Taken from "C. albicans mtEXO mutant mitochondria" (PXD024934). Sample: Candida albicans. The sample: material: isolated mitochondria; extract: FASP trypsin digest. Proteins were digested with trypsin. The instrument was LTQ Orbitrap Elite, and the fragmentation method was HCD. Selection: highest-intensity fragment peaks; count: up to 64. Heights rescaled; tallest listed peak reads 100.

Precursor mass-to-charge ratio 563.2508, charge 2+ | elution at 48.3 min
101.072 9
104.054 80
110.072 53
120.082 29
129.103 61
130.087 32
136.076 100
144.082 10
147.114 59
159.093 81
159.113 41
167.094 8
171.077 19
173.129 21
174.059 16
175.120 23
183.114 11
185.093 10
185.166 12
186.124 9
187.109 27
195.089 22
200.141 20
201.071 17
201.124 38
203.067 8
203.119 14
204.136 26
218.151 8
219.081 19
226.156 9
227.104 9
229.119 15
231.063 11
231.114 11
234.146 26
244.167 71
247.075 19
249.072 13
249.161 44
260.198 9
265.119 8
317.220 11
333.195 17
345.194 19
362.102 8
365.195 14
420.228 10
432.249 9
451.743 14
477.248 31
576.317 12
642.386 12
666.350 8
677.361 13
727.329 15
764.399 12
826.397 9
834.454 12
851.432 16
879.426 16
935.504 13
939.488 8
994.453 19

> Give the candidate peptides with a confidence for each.
MDDSTVGWSK
Confidence in the match: 0.99
Runners-up: n/a

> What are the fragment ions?
Imm-M 104.054
y1-H2O 129.103
y1-NH3 130.087
y1 147.114
Imm-W 159.093
a2 219.081
y2 234.146
b2 247.075
b3 362.102
y3 420.228
y4 477.248
y5 576.317
y6 677.361
y7 764.399
y8 879.426
y9 994.453

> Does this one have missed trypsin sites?
Count: 0.

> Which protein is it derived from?
Eukaryotic peptide chain release factor GTP-binding subunit (SUP35, O13354), residues 440 to 449; it is shared, with other genes numbering 1.

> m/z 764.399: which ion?
The identity of the m/z 764.399 peak is y7: the last 7 residues (STVGWSK), charge 1+.